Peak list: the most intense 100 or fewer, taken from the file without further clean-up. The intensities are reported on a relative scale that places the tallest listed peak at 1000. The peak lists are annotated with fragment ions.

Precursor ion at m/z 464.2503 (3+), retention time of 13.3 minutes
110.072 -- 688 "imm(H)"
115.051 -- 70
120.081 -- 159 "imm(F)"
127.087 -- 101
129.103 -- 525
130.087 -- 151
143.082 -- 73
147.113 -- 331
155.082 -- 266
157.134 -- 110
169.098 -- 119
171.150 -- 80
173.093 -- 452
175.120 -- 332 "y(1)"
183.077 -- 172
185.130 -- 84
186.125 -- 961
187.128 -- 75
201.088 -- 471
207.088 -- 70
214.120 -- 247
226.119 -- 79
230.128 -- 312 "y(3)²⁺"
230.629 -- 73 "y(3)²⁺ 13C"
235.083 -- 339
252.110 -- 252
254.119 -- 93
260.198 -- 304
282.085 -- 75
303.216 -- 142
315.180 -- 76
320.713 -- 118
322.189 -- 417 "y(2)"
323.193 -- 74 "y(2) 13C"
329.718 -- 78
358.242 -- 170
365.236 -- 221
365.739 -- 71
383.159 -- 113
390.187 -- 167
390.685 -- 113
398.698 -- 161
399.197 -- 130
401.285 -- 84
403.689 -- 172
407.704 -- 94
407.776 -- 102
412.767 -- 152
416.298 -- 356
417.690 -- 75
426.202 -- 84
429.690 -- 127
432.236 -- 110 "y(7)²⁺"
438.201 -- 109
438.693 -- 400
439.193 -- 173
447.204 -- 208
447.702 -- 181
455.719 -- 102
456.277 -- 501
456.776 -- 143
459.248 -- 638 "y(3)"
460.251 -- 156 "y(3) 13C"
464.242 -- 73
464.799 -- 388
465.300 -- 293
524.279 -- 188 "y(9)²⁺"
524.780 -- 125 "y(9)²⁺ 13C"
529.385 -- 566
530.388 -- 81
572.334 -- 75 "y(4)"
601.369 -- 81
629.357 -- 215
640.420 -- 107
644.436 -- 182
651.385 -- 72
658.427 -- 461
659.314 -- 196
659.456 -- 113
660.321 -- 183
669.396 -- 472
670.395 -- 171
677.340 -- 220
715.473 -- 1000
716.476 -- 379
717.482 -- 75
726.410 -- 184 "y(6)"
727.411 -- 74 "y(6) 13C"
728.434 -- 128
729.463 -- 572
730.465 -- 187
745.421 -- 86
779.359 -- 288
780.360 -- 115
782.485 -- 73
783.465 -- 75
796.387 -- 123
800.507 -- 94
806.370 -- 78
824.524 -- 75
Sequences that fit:
* NTKPSHGPIHFR (99%)
Formula: C62H95N21O16; Mass error: +1.8 ppm; Matched intensity: 17%; Bonds covered: 7 of 11; Cleavage: one end was not made by the enzyme

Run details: Proteins were cut into peptides with trypsin. The experiment used HCD for fragmentation.